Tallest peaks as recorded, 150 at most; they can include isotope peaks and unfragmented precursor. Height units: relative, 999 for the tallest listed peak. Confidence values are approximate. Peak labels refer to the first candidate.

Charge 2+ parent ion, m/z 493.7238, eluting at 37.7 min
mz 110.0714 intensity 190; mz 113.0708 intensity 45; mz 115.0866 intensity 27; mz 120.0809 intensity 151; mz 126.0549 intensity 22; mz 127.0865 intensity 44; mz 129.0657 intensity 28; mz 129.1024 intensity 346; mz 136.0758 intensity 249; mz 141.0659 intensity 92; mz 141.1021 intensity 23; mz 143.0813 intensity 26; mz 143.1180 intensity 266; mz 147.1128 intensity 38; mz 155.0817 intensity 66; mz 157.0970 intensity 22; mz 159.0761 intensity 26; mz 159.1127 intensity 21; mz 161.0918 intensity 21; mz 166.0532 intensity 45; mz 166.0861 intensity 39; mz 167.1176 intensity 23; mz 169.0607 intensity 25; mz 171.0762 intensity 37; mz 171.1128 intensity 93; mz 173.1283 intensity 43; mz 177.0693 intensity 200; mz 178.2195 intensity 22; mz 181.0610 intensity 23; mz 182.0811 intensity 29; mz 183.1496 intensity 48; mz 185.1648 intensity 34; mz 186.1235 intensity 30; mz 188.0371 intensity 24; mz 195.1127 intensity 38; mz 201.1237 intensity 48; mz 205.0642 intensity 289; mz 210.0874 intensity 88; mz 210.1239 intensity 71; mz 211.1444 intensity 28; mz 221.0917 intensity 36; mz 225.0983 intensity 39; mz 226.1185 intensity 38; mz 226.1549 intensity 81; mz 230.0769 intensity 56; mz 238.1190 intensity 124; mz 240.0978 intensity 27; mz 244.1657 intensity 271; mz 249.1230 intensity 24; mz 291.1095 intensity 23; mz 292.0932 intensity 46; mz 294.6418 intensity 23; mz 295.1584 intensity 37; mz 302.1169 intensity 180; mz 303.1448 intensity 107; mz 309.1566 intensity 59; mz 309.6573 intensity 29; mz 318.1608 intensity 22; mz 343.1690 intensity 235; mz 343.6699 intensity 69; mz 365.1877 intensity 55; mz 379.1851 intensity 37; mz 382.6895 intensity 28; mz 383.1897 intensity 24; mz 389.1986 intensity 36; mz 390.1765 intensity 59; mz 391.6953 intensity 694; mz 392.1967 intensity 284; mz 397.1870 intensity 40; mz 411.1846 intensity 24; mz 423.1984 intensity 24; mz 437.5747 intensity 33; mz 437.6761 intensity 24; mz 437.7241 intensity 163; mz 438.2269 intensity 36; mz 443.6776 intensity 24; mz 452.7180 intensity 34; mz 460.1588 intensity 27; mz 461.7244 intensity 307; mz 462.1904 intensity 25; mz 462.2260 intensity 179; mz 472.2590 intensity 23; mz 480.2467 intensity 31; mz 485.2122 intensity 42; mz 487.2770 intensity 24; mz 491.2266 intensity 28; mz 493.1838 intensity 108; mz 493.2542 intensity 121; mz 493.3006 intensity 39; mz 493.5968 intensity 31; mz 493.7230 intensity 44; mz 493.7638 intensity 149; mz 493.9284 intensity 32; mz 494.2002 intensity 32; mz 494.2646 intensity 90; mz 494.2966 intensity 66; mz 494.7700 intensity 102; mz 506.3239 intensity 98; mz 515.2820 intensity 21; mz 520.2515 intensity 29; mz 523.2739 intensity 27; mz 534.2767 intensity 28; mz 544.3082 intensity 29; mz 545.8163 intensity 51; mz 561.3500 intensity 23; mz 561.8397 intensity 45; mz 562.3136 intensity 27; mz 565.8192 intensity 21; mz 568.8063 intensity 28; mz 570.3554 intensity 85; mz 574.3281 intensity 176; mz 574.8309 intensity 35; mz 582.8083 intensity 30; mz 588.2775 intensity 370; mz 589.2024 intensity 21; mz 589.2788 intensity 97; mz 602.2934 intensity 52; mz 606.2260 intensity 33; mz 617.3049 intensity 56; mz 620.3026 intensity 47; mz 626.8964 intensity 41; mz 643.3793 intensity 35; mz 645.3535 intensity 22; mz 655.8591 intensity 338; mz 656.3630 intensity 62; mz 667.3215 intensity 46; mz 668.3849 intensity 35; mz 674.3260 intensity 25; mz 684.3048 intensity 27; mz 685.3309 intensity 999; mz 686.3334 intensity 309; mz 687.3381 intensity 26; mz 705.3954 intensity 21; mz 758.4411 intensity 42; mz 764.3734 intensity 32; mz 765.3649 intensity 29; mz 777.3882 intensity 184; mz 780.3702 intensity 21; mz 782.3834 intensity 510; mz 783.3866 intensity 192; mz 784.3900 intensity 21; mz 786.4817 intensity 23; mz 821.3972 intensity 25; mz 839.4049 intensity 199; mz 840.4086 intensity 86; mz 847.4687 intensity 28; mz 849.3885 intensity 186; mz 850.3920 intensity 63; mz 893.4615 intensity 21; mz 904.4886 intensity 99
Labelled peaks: 166.0861 (y1 +F), 303.1448 (y2 +H), 390.1765 (y3 +S), 491.2266 (y4 +T), 588.2775 (y5 +P), 294.6418 (y5^2+), 685.3309 (y6 +P), 343.1690 (y6^2+), 782.3834 (y7 +P), 391.6953 (y7^2+), 839.4049 (y8 +G), 205.0642 (b2 +M(+15.99)G), 302.1169 (b3 +P), 684.3048 (b7), 411.1846 (b8^2+ +H), 667.3215 (y6-H2O), 764.3734 (y7-H2O), 382.6895 (y7-H2O^2+), 821.3972 (y8-H2O), 141.0659 (b2-CH4SO), 238.1190 (b3-CH4SO), 620.3026 (b7-CH4SO), 177.0693 (a2), 461.7244 (precursor-CH4SO^2+), 485.2122 (precursor-NH3^2+), 493.7230 (precursor^2+), 127.0865 (internal GP-CO), 155.0817 (internal GP), 167.1176 (internal PP-CO), 195.1127 (internal PP), 225.0983 (internal SH), 383.1897 (internal PPTS), 423.1984 (internal PTSH), 480.2467 (internal PPPTS), 520.2515 (internal PPTSH), 617.3049 (internal PPPTSH), 110.0714 (immonium H), 120.0809 (immonium F), 343.6699 (y6^2+ isotope), 392.1967 (y7^2+ isotope), 462.2260 (precursor-CH4SO^2+ isotope), 589.2788 (y5 isotope), 686.3334 (y6 isotope), 687.3381 (y6 2nd isotope), 783.3866 (y7 isotope), 784.3900 (y7 2nd isotope), 840.4086 (y8 isotope)
Best hit: M(+15.99)GPPPTSHF (0.99)
Precursor mass error: +0.3 ppm
Matched intensity: 53%
Backbone bonds with an ion: 8 of 8
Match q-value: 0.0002
From protein: SWI/SNF complex subunit SMARCC2 (SMARCC2, Q8TAQ2)

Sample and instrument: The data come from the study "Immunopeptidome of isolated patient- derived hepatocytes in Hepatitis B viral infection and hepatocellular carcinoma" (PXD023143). The biological source of the sample is Homo sapiens. Conditions of this sample: extract: HLA-I bound peptides (immunoprecipitation). The peptides were measured without protease digestion. The mass spectrometer used was Orbitrap Fusion Lumos, with HCD as the fragmentation method.